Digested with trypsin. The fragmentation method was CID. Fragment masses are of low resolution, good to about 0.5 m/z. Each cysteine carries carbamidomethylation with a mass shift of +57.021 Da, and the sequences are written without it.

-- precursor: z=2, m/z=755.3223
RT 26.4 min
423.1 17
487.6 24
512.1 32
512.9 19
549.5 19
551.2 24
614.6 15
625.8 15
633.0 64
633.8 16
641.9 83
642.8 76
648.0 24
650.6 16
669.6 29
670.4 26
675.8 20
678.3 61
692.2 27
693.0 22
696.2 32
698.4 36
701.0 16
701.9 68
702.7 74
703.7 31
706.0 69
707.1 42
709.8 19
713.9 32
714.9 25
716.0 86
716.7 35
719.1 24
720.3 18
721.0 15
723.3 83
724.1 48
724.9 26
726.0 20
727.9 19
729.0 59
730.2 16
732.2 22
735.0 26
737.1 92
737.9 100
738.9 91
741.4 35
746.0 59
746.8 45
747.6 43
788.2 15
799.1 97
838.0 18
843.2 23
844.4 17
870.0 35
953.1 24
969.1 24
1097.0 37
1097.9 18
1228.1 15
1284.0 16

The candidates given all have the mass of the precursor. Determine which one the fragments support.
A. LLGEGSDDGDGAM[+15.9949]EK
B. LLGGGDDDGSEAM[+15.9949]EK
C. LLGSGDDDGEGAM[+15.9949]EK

The answer is A.

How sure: 0.99
Assigned peaks: 723.3: y7; 551.2: y5; 549.5: y11++; 423.1: y3